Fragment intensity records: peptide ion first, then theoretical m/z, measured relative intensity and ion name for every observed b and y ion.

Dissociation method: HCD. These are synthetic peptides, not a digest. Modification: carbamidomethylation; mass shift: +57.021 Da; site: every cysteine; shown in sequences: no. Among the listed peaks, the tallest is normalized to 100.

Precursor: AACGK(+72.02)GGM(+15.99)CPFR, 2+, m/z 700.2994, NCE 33
143.0815	29	b2+
175.1190	100	y1+
360.1336	32	b4+
419.2401	52	y3+
840.3491	15	y7+
1097.4867	12	y9+

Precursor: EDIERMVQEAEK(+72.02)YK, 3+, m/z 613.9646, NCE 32
147.1128	81	y1+
245.0768	40	b2+
310.1761	72	y2+
320.1711	4	y4++
355.6896	22	y5++
358.1609	7	b3+
484.2402	13	y7++
501.2397	14	b8++
510.2922	73	y3+
533.7744	14	y8++
565.7610	13	b9++
639.3348	59	y4+
643.3046	11	b5+
677.3452	22	y10++
710.3719	100	y5+
741.8665	64	y11++
774.3451	49	b6+
798.4085	22	y12++
839.4146	85	y6+
855.9220	21	y13++
873.4135	4	b7+
967.4731	39	y7+
1001.4720	11	b8+
1066.5415	2	y8+

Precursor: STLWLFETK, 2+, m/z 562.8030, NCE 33
147.1128	12	y1+
189.0870	33	b2+
248.1605	42	y2+
302.1711	5	b3+
377.2031	19	y3+
412.2211	1	y6++
488.2504	11	b4+
524.2715	60	y4+
601.3344	2	b5+
637.3555	83	y5+
823.4349	100	y6+
936.5189	39	y7+
1037.5667	2	y8+

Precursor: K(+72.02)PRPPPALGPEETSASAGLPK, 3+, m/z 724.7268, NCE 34
147.1128	35	y1+
244.1656	77	y2+
276.1686	11	b4++
298.1761	5	b2+
324.6950	14	b5++
373.2214	9	b6++
408.7400	26	b7++
414.2711	18	y4+
454.2773	23	b3+
485.3082	7	y5+
493.7927	18	b9++
572.3402	18	y6+
593.8011	28	y12++
643.3774	25	y7+
730.4094	48	y8+
816.4727	93	b7+
831.4570	40	y9+
929.5567	86	b8+
960.4996	32	y10+
986.5782	100	b9+
1089.5422	23	y11+
1186.5950	20	y12+
1243.6165	19	y13+

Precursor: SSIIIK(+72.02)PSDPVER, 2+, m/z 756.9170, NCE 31
175.0713	2	b2+
175.1190	47	y1+
288.1554	38	b3+
304.1616	6	y2+
400.2009	3	y7++
401.2395	31	b4+
406.2498	1	b7++
500.2827	62	y4+
507.2793	2	b9++
514.3235	12	b5+
555.8057	1	b10++
605.3399	2	b11++
615.3097	3	y5+
669.8612	1	b12++
702.3417	7	y6+
713.4010	9	y12++
714.4396	2	b6+
799.3945	100	y7+
999.5106	37	y8+
1112.5946	30	y9+
1225.6787	6	y10+

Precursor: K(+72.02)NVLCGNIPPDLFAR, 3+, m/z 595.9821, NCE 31
175.1190	64	y1+
246.1561	4	y2+
315.1663	19	b2+
359.6978	9	y6++
372.6891	6	b6++
393.2245	10	y3+
408.2242	89	y7++
414.2347	36	b3+
429.7105	11	b7++
506.3085	35	y4+
527.3188	7	b4+
621.3355	5	y5+
640.8188	14	b11++
718.3882	54	y6+
744.3709	6	b6+
815.4410	100	y7+
928.5251	1	y8+
971.4979	9	b8+
1099.5895	3	y10+
1165.6034	1	b10+
1259.6201	1	y11+

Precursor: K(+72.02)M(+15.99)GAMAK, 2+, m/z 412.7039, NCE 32
147.1128	53	y1+
218.1499	43	y2+
348.1588	19	b2+
349.1904	18	y3+
405.1802	6	b3+
420.2275	5	y4+
476.2173	18	b4+
477.2490	100	y5+
607.2578	5	b5+
624.2844	32	y6+
678.2949	4	b6+

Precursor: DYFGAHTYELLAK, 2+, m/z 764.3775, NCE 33
147.1128	100	y1+
218.1499	69	y2+
279.0975	34	b2+
331.2340	25	y3+
426.1660	18	b3+
444.3181	17	y4+
551.7982	17	y10++
625.3324	32	y11++
706.8641	20	y12++
792.3311	16	b7+
837.4716	21	y7+
1084.4370	36	b9+
1102.5891	20	y10+
1197.5211	36	b10+
1310.6052	14	b11+